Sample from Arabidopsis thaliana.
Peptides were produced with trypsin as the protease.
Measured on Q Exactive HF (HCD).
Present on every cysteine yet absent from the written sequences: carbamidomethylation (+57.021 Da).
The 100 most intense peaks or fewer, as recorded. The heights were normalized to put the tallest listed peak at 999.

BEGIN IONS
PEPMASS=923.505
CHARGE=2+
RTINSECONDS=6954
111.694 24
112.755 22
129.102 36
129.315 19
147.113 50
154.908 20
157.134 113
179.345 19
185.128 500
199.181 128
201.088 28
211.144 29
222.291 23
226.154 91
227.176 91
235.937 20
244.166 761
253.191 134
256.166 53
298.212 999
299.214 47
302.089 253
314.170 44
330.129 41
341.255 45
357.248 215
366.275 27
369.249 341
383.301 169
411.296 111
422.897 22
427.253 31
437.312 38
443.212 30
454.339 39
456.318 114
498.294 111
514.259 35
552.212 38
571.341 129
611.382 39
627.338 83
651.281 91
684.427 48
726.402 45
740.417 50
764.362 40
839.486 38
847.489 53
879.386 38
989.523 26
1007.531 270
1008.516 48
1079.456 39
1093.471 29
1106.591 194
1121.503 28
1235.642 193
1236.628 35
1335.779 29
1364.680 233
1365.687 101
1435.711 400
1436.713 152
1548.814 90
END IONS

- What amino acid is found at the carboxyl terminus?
  The residue is lysine (K).

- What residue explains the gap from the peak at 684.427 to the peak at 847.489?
  For a gap of 163.062, the match is tyrosine (Y), with residue mass 163.063.

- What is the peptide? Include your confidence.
  LALIAEEVCYLDVIPK [0.99]

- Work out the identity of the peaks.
  - b3, 298.212
- y2, 244.166
- b2, 185.128
- y12, 1435.711
- ALIA internal, 369.249
- y8, 1007.531
- y11, 1364.680
- y3, 357.248
- y9, 1106.591
- y10, 1235.642
- a4, 383.301
- y12 isotope, 1436.713
- y5, 571.341
- LI-CO internal, 199.181
- y4, 456.318
- a2, 157.134
- b4, 411.296
- y11 isotope, 1365.687
- LI internal, 227.176
- y2-H2O, 226.154
- y13, 1548.814
- y7, 847.489
- b7, 740.417
- y1, 147.113
- y6, 684.427
- b3 isotope, 299.214
- IAE internal, 314.170
- AEE internal, 330.129
- b6, 611.382
- EVCY internal, 552.212
- b8, 839.486
- y1-H2O, 129.102
- LIAE internal, 427.253
- IAEE internal, 443.212
- IP internal, 211.144
- AE internal, 201.088
- y8-H2O, 989.523

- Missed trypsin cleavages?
  No.

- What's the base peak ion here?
  You are looking at b3 at m/z 298.212, which corresponds to the first 3 residues (LAL), charge 1+.

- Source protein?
  glucan endo-1,3-beta-D-glucosidase (At5g15870, Q9LFT3), residues 397 to 412 (not unique: other genes encoding it, 3).

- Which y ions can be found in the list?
  y1, y2, y3, y4, y5, y6, y7, y8, y9, y10, y11, y12 and y13.